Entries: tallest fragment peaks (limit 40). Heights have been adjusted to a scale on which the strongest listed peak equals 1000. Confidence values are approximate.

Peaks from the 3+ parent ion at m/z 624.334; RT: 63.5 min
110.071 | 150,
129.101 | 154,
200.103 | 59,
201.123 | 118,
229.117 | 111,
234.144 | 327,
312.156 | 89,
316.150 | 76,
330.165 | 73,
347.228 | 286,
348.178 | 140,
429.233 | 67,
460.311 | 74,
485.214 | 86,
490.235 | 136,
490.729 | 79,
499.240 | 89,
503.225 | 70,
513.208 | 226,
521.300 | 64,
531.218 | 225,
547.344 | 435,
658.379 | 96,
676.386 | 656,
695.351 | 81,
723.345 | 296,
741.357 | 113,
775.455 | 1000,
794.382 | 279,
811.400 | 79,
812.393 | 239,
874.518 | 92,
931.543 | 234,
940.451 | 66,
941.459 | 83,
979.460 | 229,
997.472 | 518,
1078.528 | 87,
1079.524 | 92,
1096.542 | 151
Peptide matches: {"ETYHPIAQGVVESILSK": "99%"}
PTMs: none; Formula: C84H135N21O27; Measured neutral mass: 1869.980 Da; Order not fixed by the main ion series: E1-H4, P5-I6, S16-K17
Assignments:
234.144,y2
347.228,y3
460.311,y4
547.344,y5
676.386,y6
775.455,y7
874.518,y8
931.543,y9
531.218,b4
741.357,b6
812.393,b7
940.451,b8
997.472,b9
499.240,b9++
1096.542,b10
129.101,y1-H2O
658.379,y6-H2O
521.300,y10-H2O++
513.208,b4-H2O
723.345,b6-H2O
794.382,b7-H2O
979.460,b9-H2O
490.235,b9-H2O++
490.729,b9-NH3++
1078.528,b10-H2O
1079.524,b10-NH3
503.225,a4
200.103,internal AQ
201.123,internal SI
229.117,internal VE
312.156,internal ESI-H2O
316.150,internal VES
330.165,internal ESI
429.233,internal VESI
110.071,imm H

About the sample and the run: Sample source (organism): Arabidopsis thaliana. Conditions of this sample: material: seedlings; time: 1 week old; genotype: wild type; treatment: GFP-Trap pull-down; extract: GFP-Trap immunoprecipitate, on-bead digest. Digested with trypsin. Instrument and fragmentation method: Orbitrap Eclipse, HCD.